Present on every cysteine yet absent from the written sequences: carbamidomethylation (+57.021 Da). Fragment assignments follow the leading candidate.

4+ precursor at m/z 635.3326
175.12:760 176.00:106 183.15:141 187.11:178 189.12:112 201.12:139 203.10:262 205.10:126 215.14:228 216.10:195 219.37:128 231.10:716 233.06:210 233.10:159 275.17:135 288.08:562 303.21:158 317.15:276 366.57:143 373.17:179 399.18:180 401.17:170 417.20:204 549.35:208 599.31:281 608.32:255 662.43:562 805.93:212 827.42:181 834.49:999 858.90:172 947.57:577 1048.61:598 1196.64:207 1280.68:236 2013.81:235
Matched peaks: 175.12 y1, 303.21 y2, 549.35 y4, 662.43 y5, 834.49 y7, 947.57 y8, 1048.61 y9, 187.11 b2, 417.20 b4, 399.18 b4-H2O, 201.12 internal-VT, 203.10 internal-TE-CO, 205.10 internal-TM-CO, 215.14 internal-IT, 216.10 internal-TN, 231.10 internal-TE, 233.10 internal-TM, 288.08 internal-N(+0.98)GD, 317.15 internal-TNT, 401.17 internal-LN(+0.98)GD
Best hit: SVTELN(+0.98)GDIITNTMTLGDIVFKR
Assignment confidence: 0.75
Close rivals: SVTELNGDIITN(+0.98)TMTLGDIVFKR, probability 0.10
Positional isomers that this scan does not fully resolve.
Species: Homo sapiens | Observed mass: 2537.301 Da

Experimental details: In terms of species, the sample is from Homo sapiens. Sample conditions: material: colon mucosa biopsy; clinical group: rheumatoid arthritis, gastrointestinal healthy; method: label-free LC-MS/MS, Q Exactive Plus, positive DDA. Digestion enzyme: trypsin. The experiment used HCD for fragmentation.